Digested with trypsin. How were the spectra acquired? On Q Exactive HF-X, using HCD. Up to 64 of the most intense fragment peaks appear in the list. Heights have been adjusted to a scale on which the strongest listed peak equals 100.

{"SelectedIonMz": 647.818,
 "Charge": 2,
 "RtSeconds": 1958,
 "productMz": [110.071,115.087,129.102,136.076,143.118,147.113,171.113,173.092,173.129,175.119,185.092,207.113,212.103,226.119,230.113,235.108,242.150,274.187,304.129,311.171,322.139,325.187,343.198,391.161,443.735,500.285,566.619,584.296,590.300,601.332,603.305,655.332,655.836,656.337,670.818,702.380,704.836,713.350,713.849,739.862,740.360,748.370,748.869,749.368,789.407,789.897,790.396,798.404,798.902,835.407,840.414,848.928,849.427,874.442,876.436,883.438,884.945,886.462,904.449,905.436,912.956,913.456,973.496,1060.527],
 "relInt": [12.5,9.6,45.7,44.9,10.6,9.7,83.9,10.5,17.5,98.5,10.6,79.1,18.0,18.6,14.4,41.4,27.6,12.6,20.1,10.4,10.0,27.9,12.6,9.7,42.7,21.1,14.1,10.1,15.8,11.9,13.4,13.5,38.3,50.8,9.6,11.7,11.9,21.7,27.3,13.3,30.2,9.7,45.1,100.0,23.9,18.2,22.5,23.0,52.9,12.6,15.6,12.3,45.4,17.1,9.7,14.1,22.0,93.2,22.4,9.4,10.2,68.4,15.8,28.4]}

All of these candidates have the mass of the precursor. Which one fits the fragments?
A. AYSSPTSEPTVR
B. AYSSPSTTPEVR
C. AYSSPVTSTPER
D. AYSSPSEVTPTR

Option: B; peptide: AYSSPSTTPEVR.

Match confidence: confident
Marked peaks:
175.119	y1
274.187	y2
500.285	y4
601.332	y5
702.380	y6
789.407	y7
886.462	y8
443.735	y8^2
973.496	y9
1060.527	y10
235.108	b2
322.139	b3
304.129	b3-H2O
391.161	b4-H2O
207.113	a2
136.076	imm(Y)